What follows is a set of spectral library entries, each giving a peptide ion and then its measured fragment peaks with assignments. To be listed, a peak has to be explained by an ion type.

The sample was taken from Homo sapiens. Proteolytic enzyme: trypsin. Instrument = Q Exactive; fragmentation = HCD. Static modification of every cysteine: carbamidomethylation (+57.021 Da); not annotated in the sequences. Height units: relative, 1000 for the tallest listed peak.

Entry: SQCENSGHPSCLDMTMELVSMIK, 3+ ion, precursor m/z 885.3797
mz 110.071 intensity 1000 "immonium H"
mz 129.102 intensity 518 "y1-18"
mz 130.086 intensity 255 "y1-17"
mz 133.043 intensity 436 "immonium C(cam)"
mz 147.112 intensity 483 "y1"
mz 199.071 intensity 205 "b2-17"
mz 216.097 intensity 912 "b2"
mz 260.196 intensity 243 "y2"
mz 376.126 intensity 134 "b3"
mz 478.267 intensity 311 "y4"
mz 573.230 intensity 115 "internal-PSCLD"
mz 577.337 intensity 117 "y5"
mz 690.429 intensity 124 "y6"
mz 736.770 intensity 110 "b13^2"
mz 819.466 intensity 200 "y7"
mz 877.910 intensity 105 "y15^2"
mz 879.392 intensity 150 "p-18^3"
mz 879.706 intensity 179 "p-17^3"
mz 950.507 intensity 225 "y8"
mz 1051.536 intensity 346 "y9"
mz 1140.024 intensity 124 "y20^2"
mz 1182.606 intensity 113 "y10"
mz 1220.024 intensity 446 "y21^2"
mz 1297.609 intensity 110 "y11"
Posterior probability: 99%

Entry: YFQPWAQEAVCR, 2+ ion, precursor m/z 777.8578
mz 120.080 intensity 361 "immonium F"
mz 133.043 intensity 34 "immonium C(cam)"
mz 136.075 intensity 489 "immonium Y"
mz 158.092 intensity 43 "y1-17"
mz 159.091 intensity 144 "immonium W"
mz 175.118 intensity 152 "y1"
mz 200.102 intensity 28 "internal-AQ"
mz 276.133 intensity 56 "internal-FQ"
mz 283.143 intensity 317 "a2"
mz 311.137 intensity 172 "b2"
mz 318.121 intensity 52 "y2-17"
mz 329.143 intensity 38 "internal-AQE"
mz 335.148 intensity 65 "y2"
mz 355.175 intensity 47 "internal-PWA"
mz 434.216 intensity 39 "y3"
mz 439.196 intensity 222 "b3"
mz 483.232 intensity 26 "internal-QPWA"
mz 505.254 intensity 98 "y4"
mz 558.764 intensity 150 "y9^2"
mz 613.788 intensity 130 "y10-18^2"
mz 622.793 intensity 126 "y10^2"
mz 634.297 intensity 82 "y5"
mz 745.332 intensity 34 "y6-17"
mz 762.352 intensity 132 "y6"
mz 769.349 intensity 45 "p-17^2"
mz 769.849 intensity 57 "p-17^2 isotope"
mz 793.363 intensity 30 "b6"
mz 833.389 intensity 201 "y7"
mz 1019.470 intensity 108 "y8"
mz 1099.499 intensity 26 "y9-17"
mz 1116.521 intensity 1000 "y9"
mz 1227.553 intensity 42 "y10-17"
mz 1244.583 intensity 50 "y10"
Posterior probability: 99%

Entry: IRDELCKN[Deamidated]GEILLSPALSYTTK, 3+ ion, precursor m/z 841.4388
mz 129.102 intensity 1000 "y1-18"
mz 130.086 intensity 223 "y1-17"
mz 133.042 intensity 202 "immonium C(cam)"
mz 136.075 intensity 563 "immonium Y"
mz 141.102 intensity 238 "internal-PA-28"
mz 147.112 intensity 405 "y1"
mz 157.096 intensity 150 "internal-SP-28"
mz 169.097 intensity 422 "internal-PA"
mz 185.091 intensity 245 "internal-SP"
mz 199.180 intensity 261 "internal-IL-28"
mz 201.123 intensity 166 "internal-LS"
mz 227.175 intensity 166 "internal-IL"
mz 248.160 intensity 264 "y2"
mz 253.165 intensity 217 "b2-17"
mz 256.129 intensity 252 "internal-SPA"
mz 270.192 intensity 153 "b2"
mz 282.180 intensity 186 "internal-PAL"
mz 302.097 intensity 182 "internal-N[Deamidated]GE"
mz 349.206 intensity 236 "y3"
mz 385.218 intensity 160 "b3"
mz 486.266 intensity 158 "a4"
mz 506.744 intensity 145 "b8-18^2"
mz 512.268 intensity 205 "y4"
mz 514.260 intensity 528 "b4"
mz 515.750 intensity 291 "b8^2"
mz 599.298 intensity 344 "y5"
mz 608.784 intensity 383 "b10^2"
mz 627.344 intensity 568 "b5"
mz 656.325 intensity 136 "b11-18^2"
mz 665.325 intensity 480 "b11^2"
mz 712.386 intensity 218 "y6"
mz 721.867 intensity 361 "b12^2"
mz 759.378 intensity 259 "a6"
mz 778.411 intensity 275 "b13^2"
mz 783.422 intensity 158 "y7"
mz 787.373 intensity 605 "b6"
mz 821.921 intensity 229 "b14^2"
mz 822.421 intensity 313 "b14^2 isotope"
mz 880.473 intensity 934 "y8"
mz 915.473 intensity 211 "b7"
mz 967.505 intensity 893 "y9"
mz 1030.497 intensity 265 "b8"
mz 1080.585 intensity 559 "y10"
mz 1193.672 intensity 329 "y11"
mz 1216.557 intensity 228 "b10"
Posterior probability: 99%

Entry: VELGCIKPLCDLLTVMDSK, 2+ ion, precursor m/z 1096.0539
mz 129.102 intensity 1000 "y1-18"
mz 130.086 intensity 174 "y1-17"
mz 133.043 intensity 471 "immonium C(cam)"
mz 147.112 intensity 283 "y1"
mz 201.123 intensity 613 "a2"
mz 216.133 intensity 129 "y2-18"
mz 229.118 intensity 892 "b2"
mz 234.144 intensity 803 "y2"
mz 331.141 intensity 454 "internal-LGC"
mz 342.201 intensity 159 "b3"
mz 349.170 intensity 257 "y3"
mz 371.174 intensity 196 "internal-PLC"
mz 389.147 intensity 326 "internal-LCD"
mz 399.220 intensity 92 "b4"
mz 480.209 intensity 279 "y4"
mz 486.199 intensity 557 "internal-PLCD"
mz 559.253 intensity 148 "b5"
mz 579.277 intensity 121 "y5"
mz 599.283 intensity 224 "internal-PLCDL"
mz 644.340 intensity 73 "a6"
mz 672.334 intensity 140 "b6"
mz 680.325 intensity 171 "y6"
mz 800.431 intensity 107 "b7"
mz 906.493 intensity 77 "y8"
mz 981.994 intensity 81 "y17^2"
mz 1285.624 intensity 70 "b11"
mz 1286.618 intensity 78 "b11 isotope"
mz 1391.686 intensity 328 "y12"
mz 1519.777 intensity 97 "y13"
Posterior probability: 99%